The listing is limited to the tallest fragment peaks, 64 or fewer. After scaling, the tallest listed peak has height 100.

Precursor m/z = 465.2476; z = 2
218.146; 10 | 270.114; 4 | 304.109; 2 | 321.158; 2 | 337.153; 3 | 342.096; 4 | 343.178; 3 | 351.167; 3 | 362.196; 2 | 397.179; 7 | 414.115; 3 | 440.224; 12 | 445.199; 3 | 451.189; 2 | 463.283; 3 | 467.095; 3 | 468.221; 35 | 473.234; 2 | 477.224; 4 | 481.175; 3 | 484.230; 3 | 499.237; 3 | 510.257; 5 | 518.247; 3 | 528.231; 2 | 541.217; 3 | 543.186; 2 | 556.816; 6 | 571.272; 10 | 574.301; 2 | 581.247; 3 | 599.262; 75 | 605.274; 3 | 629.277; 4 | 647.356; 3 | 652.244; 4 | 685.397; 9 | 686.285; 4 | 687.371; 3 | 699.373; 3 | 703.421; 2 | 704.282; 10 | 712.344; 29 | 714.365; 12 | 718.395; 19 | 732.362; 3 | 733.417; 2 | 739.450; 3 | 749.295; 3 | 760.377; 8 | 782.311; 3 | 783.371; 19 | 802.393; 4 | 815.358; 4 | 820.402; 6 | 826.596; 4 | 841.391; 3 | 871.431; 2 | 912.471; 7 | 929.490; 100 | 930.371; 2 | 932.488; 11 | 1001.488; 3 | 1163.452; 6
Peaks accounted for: 218.146: y2, 397.179: b4, 440.224: a5, 451.189: b5-NH3, 468.221: b5, 581.247: b6-H2O, 599.262: b6, 647.356: y6, 712.344: b7, 718.395: y7, 783.371: b8, 929.490: precursor
Best hit: QT(-18.01)ANAMLAK
Posterior probability: 85%
Next best: -
PTMs: dehydration on T2 | Monoisotopic mass: 928.4800 Da | Precursor mass error: +0.7 ppm | From protein: RagB/SusD domain protein (Fjoh_3126, A5FF76) | Residues: 210-218 | Order not fixed by the main ion series: Q1-T2

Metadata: The biological material was derived from Flavobacterium johnsoniae. Enzymatic digestion was performed using trypsin. What were the spectra measured on? timsTOF Pro.